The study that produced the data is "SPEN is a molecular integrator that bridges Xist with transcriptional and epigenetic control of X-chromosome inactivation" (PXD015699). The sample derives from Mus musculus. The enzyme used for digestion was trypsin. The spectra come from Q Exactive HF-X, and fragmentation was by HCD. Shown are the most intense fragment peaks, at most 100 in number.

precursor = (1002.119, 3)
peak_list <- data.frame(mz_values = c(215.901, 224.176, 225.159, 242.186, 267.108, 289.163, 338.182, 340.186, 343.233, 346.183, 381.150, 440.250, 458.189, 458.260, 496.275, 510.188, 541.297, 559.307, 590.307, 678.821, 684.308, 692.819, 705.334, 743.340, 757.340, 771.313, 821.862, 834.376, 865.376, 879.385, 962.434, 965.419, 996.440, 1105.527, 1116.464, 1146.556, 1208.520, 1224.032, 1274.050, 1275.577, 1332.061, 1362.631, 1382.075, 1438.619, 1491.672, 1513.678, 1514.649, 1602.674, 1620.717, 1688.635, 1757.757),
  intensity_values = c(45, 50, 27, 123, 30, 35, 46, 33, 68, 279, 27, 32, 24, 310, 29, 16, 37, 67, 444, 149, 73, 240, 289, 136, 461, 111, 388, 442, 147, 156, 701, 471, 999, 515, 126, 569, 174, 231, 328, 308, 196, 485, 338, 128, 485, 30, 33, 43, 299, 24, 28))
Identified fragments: 289.16: y2, 346.18: y3, 590.31: y5, 705.33: y6, 834.38: y7, 962.43: y8, 1146.56: y10, 1362.63: y12, 1491.67: y13, 1620.72: y14, 879.39: y15 2+, 1274.05: y22 2+, 1382.08: y24 2+, 1438.62: y25 2+, 242.19: b2, 343.23: b3, 458.26: b4, 559.31: b5, 692.82: b12 2+, 1513.68: b13, 757.34: b13 2+, 821.86: b14 2+, 865.38: b15 2+, 965.42: b17 2+, 224.18: b2-H2O, 225.16: b2-NH3, 440.25: b4-H2O, 541.30: b5-H2O, 684.31: b12-NH3 2+, 996.44: precursor-NH3 3+, 267.11: internal-HE, 381.15: internal-ENH
Likeliest peptide: KLTDTSKDDENHEESEALQEDMLGNR (confidence 99%)
PTMs: none
Chemical formula: C120H194N36O52S
Monoisotopic mass: 3003.3364 Da
Intensity explained: 79%
Bond coverage: 18 of 25
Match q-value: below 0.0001
Protein: Cell division cycle and apoptosis regulator protein 1 (Ccar1, Q8CH18)
Location: 974-999
Measured neutral mass: 3003.335 Da